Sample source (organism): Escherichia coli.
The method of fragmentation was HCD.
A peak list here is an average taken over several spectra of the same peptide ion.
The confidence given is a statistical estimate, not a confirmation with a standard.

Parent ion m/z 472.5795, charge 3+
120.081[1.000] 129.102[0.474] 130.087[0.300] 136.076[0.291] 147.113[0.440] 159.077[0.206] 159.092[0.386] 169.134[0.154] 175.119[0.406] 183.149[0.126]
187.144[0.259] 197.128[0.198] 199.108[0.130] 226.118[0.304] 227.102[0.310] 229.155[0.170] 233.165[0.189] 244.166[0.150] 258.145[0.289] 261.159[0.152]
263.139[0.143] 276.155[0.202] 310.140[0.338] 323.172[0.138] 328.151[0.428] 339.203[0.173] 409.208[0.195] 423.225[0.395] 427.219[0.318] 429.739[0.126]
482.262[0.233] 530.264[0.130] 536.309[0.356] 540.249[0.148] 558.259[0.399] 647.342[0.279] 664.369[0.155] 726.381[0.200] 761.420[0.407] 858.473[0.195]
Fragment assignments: {"y1+ +K": 147.113, "y2+ +E": 276.155, "y3+ +F": 423.225, "y4+ +L": 536.309, "y5+ +Q": 664.369, "y6+ +P": 761.420, "y7+ +P": 858.473, "y7++": 429.739, "b2+ +VP": 197.128, "b4+ +ET": 427.219, "b5+ +M": 558.259, "y1-H2O+": 129.102, "y1-NH3+": 130.087, "y2-H2O+": 258.145, "y5-NH3+": 647.342, "b4-H2O+": 409.208, "b5-H2O+": 540.249, "a2+": 169.134, "a5+": 530.264, "int PE-CO": 199.108, "int PQ": 226.118, "int PE": 227.102, "int LF-CO": 233.165, "int LF": 261.159, "int PET-H2O": 310.140, "int PPQ": 323.172, "int PET": 328.151, "int PQL": 339.203, "F immonium": 120.081}
Assignment: VPETMPPQLFEK
Posterior probability: 0.99
Mods: none
Protein match: NAD(P)H dehydrogenase (quinone) (wrbA, P0A8G6)
Residues: 39-50
Organism: Escherichia coli